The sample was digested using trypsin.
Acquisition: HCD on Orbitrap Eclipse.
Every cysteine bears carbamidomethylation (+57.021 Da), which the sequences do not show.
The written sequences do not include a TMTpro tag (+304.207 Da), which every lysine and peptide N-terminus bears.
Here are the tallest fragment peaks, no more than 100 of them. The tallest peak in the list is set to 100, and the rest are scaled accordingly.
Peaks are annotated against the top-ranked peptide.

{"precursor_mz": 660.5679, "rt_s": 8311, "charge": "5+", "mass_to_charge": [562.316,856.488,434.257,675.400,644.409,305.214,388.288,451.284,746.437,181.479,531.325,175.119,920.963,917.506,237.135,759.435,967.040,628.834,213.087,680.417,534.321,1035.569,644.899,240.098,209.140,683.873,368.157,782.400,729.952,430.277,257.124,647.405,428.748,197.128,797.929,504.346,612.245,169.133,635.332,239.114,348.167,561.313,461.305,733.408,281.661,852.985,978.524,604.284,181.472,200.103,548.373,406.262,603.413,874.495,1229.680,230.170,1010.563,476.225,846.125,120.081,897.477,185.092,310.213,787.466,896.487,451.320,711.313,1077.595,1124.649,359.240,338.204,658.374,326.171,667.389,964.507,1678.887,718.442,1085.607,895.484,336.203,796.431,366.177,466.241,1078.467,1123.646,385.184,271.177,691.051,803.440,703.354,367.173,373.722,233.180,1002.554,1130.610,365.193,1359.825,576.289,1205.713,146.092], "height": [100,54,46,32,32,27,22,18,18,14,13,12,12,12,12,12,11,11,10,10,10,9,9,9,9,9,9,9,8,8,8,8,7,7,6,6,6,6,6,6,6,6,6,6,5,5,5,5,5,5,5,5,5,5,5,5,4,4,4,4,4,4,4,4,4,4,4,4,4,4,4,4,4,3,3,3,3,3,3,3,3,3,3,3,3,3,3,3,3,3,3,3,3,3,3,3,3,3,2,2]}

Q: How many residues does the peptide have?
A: A total of 24 residues.

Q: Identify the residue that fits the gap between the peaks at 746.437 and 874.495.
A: The spacing of 128.058 matches glutamine (Q), whose residue mass is 128.059.

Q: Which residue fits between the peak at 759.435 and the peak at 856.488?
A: The residue matching the gap of 97.053 is proline (P), residue mass 97.053.

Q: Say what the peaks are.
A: 562.316 [b2+], 856.488 [y8+], 434.257 [b1+], 675.400 [b3+], 644.409 [y6+], 305.214 [whole tag], 746.437 [b4+], 531.325 [y5+], 175.119 [y1+], 920.963 [b13++], 917.506 [y14++], 237.135 [VH internal], 759.435 [y7+], 967.040 [y15++], 213.087 [PD internal], 680.417 [y10++], 534.321 [a2+], 1035.569 [y16++], 644.899 [y9++], 209.140 [VH-CO internal], 683.873 [b9++], 729.952 [y11++], 430.277 [y4+], 257.124 [QQ internal], 647.405 [a3+], 428.748 [y8++], 797.929 [b11++], 504.346 [AK internal], 348.167 [HVE-H2O internal], 733.408 [b10++], 852.985 [y13++], 200.103 [AQ internal], 406.262 [a1+], 603.413 [VAK internal], 874.495 [b5+], 1229.680 [b8+], 185.092 [PD-CO internal], 787.466 [y12++], 359.240 [y3+], 658.374 [b3-NH3+], 326.171 [PDL internal], 718.442 [a4+], 336.203 [VHV internal], 366.177 [HVE internal], 385.184 [QQQ internal], 271.177 [y2-NH3+], 1002.554 [b6+], 1130.610 [b7+], 365.193 [QVH internal], 1359.825 [y10+]

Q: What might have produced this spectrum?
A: EQLAQQQVHVEMDVAKPDLTAALR [confident, 99%]

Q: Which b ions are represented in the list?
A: b1, b2, b3, b4, b5, b6, b7, b8, b9, b10, b11 and b13.

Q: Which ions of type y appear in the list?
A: y1, y3, y4, y5, y6, y7, y8, y9, y10, y11, y12, y13, y14, y15 and y16.